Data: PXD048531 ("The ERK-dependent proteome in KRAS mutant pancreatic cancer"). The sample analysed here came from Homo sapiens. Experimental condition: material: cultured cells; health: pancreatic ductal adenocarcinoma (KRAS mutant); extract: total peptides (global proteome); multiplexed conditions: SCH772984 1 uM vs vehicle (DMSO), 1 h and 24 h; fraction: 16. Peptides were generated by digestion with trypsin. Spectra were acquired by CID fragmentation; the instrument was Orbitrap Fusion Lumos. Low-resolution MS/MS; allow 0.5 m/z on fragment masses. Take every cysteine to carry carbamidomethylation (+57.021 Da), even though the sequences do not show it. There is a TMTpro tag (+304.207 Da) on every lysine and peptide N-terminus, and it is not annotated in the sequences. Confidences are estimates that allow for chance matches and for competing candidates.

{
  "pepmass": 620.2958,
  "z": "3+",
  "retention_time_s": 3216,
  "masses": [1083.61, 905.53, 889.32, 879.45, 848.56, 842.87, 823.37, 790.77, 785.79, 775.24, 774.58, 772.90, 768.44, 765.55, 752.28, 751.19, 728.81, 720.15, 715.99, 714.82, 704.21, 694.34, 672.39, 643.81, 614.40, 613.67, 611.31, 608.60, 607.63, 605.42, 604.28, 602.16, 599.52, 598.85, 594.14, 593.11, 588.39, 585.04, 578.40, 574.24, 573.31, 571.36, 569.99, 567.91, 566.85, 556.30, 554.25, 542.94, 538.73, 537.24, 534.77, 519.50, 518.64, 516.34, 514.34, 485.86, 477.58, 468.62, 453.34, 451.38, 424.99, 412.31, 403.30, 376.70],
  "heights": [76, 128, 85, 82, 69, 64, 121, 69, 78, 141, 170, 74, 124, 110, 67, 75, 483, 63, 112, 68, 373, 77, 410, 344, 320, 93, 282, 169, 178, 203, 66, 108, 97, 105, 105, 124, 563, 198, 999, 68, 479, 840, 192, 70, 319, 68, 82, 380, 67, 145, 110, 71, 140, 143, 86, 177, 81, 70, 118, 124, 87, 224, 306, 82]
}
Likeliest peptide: MGQMAM(+15.99)GGAMGINNR
Posterior probability: 0.95
Modifications: oxidation on M6; Elemental formula: C67[13C]7H128N22[15N]2O23S4; Calculated monoisotopic mass: 1857.8643 Da; Matched intensity: 45%; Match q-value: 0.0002; Protein's organism: Homo sapiens
Explained peaks: 403.30: y3, 514.34: b7++, 516.34: y4, 518.64: y10++, 542.94: b8++, 554.25: y11++, 556.30: y5-NH3, 573.31: y5, 574.24: y5 13C, 578.40: b9++, 604.28: b3-NH3, 614.40: precursor-H2O+++, 643.81: b10++, 672.39: b11++, 704.21: y6, 728.81: b12++, 775.24: y7, 785.79: b13++, 823.37: b5, 842.87: b14++, 889.32: y9